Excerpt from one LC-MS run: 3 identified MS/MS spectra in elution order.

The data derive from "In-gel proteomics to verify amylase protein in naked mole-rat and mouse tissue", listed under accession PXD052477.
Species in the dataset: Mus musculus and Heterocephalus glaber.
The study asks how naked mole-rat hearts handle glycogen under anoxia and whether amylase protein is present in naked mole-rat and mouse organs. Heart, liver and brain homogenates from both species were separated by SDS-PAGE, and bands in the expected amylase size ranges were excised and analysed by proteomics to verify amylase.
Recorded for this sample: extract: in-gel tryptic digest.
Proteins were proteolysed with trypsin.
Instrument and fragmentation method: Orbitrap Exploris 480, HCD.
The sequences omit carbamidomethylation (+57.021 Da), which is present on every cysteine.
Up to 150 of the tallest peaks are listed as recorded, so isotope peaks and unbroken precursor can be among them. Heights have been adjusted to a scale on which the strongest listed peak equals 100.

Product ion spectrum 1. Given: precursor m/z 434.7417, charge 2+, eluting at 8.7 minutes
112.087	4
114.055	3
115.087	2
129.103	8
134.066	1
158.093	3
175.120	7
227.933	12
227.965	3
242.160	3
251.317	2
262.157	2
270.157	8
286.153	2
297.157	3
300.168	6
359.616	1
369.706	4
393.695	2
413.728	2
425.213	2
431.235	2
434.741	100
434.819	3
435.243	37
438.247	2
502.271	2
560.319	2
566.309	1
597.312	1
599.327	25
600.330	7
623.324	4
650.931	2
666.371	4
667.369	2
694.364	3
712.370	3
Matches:
- [Acetyl]-ARPAQGAR (prob. 99%)
Mods: acetylation on the N-terminus | Theoretical neutral mass: 867.4675 Da | Mass error: +1.6 ppm | Cleavages seen: 7 of 7 | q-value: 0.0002
What each peak is: y1 (175.120), y4 (431.235), y5 (502.271), y6 (599.327), y6²⁺ (300.168), b1 (114.055), b2 (270.157), b4 (438.247), b5 (566.309), b6 (623.324), b7 (694.364), y1-NH3 (158.093), y3-NH3 (286.153), y7-NH3²⁺ (369.706), a2 (242.160), a7 (666.371), precursor²⁺ (434.741), internal PAQ (297.157), internal PAQGA (425.213), imm(R-NH3) (112.087), precursor²⁺ isotope (435.243), y6 isotope (600.330), a7 isotope (667.369)

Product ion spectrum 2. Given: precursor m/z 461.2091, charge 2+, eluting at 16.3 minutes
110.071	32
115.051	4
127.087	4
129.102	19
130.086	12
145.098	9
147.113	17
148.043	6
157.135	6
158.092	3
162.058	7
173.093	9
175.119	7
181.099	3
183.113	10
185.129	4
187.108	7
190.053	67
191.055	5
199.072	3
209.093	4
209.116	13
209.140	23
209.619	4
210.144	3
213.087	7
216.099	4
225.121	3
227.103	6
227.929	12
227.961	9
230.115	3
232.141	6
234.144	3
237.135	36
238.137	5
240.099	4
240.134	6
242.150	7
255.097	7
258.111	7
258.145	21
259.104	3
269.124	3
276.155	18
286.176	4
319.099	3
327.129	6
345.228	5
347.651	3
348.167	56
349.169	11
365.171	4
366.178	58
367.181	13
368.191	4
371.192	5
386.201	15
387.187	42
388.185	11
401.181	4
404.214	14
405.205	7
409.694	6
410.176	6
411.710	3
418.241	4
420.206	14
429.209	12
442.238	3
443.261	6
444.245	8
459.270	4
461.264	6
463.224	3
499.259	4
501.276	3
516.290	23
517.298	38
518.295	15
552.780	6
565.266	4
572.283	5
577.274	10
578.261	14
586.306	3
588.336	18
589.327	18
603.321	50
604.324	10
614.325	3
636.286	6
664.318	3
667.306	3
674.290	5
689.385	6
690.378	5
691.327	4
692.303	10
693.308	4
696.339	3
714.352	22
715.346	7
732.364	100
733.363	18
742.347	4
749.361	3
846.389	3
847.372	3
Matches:
- [Acetyl]-M[Oxidation]ESGNLGR (prob. 99%)
Mods: acetylation on the N-terminus and oxidation on M1 | Theoretical neutral mass: 920.4022 Da | Mass error: +1.6 ppm | Cleavages seen: 7 of 7 | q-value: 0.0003
What each peak is: y1 (175.119), y2 (232.141), y3 (345.228), y4 (459.270), y5 (516.290), y6 (603.321), y7 (732.364), b1 (190.053), b2 (319.099), y1-NH3 (158.092), y4-NH3 (442.238), y5-NH3 (499.259), y7-H2O (714.352), b2-CH4SO (255.097), a1 (162.058), precursor-CH4SO²⁺ (429.209), internal SGN (259.104), b1 isotope (191.055), y6 isotope (604.324), y7 isotope (733.363)

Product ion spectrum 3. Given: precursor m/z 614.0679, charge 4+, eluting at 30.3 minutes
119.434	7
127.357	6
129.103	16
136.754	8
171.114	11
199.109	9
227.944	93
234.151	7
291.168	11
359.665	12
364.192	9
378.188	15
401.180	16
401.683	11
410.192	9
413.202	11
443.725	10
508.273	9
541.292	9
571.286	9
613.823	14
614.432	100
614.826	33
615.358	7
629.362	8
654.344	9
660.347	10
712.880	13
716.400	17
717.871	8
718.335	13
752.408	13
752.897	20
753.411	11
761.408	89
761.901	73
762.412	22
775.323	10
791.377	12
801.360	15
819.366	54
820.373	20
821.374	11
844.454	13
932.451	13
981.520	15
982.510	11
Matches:
- DLRGEM[Oxidation]TLPTVDKHQSPLQGSK (prob. 90%)
Mods: oxidation on M6 | Theoretical neutral mass: 2452.2380 Da | Mass error: +1.8 ppm | Cleavages seen: 10 of 21 | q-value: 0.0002
What each peak is: y3 (291.168), y6 (629.362), y7 (716.400), y8 (844.454), y9 (981.520), y13²⁺ (712.880), y14²⁺ (761.408), b5 (571.286), b6 (718.335), b6²⁺ (359.665), b7 (819.366), b7²⁺ (410.192), b8 (932.451), y1-H2O (129.103), y14-H2O²⁺ (752.408), y14-NH3²⁺ (752.897), b7-H2O (801.360), b7-H2O²⁺ (401.180), a7 (791.377), internal PT-CO (171.114), internal PT (199.109), internal PTVD (413.202), b7-H2O²⁺ isotope (401.683), b7 isotope (820.373), b7 2nd isotope (821.374)